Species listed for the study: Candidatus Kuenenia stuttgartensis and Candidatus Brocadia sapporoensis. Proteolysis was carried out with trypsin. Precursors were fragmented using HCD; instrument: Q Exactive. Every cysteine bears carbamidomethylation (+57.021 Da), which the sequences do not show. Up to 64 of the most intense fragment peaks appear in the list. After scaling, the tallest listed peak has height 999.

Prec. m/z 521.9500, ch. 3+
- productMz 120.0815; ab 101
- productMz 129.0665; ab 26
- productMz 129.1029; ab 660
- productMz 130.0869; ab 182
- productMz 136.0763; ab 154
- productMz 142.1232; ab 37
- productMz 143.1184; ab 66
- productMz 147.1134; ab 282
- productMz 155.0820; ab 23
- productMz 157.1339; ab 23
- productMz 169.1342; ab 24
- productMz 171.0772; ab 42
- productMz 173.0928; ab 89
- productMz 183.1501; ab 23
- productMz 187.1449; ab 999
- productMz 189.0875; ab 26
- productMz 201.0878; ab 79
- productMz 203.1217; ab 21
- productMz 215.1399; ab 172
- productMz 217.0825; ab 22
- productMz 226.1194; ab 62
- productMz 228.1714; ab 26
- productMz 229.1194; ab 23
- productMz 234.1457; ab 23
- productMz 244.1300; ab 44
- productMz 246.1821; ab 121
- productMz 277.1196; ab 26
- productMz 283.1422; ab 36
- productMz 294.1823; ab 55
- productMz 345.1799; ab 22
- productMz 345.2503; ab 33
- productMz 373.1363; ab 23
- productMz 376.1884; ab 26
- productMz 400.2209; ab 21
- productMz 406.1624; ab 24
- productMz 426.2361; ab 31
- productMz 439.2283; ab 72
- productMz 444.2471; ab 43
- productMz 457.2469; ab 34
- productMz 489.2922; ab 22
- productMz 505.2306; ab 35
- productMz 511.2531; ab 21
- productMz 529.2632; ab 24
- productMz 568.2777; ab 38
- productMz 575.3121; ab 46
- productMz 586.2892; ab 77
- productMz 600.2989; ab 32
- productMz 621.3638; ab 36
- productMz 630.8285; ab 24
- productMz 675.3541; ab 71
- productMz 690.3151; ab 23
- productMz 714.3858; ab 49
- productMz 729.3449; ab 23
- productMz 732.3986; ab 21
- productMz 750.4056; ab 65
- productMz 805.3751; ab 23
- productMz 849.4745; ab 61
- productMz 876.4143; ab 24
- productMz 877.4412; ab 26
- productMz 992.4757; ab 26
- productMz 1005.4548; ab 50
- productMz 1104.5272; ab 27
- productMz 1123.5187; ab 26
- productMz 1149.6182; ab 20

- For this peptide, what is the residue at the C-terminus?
  Lysine (K).

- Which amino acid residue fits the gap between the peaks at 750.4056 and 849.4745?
  A difference of 99.0689 is observed; it matches valine (V), residue mass 99.0684.

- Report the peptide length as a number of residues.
  The peptide is 14 residues long.

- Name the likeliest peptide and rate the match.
  TLAEGDKVEFEVVK (0.99)

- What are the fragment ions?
  * 120.0815 = imm F
* 129.1029 = y1-18
* 130.0869 = y1-17
* 147.1134 = y1
* 173.0928 = internal-AE-28
* 187.1449 = a2
* 201.0878 = internal-AE
* 215.1399 = b2
* 228.1714 = y2-18
* 229.1194 = internal-VE
* 244.1300 = internal-DK
* 246.1821 = y2
* 277.1196 = internal-EF
* 345.2503 = y3
* 373.1363 = internal-AEGD
* 376.1884 = internal-VEF
* 400.2209 = internal-GDKV
* 406.1624 = internal-EFE
* 489.2922 = y8^2+
* 505.2306 = internal-VEFE
* 575.3121 = y10^2+
* 621.3638 = y5
* 630.8285 = y11-18^2+
* 675.3541 = y12^2+
* 732.3986 = y6-18
* 750.4056 = y6
* 849.4745 = y7
* 1149.6182 = y10
Further peaks fit a co-eluting peptide: TDKVMDYKEYFK (3+, m/z 522.92): b2 217.0825, y2 294.1823, b3 345.1799, b4 444.2471, y3 457.2469, y4 586.2892, b6 690.3151, y5 714.3858, y7 992.4757, y8 1123.5187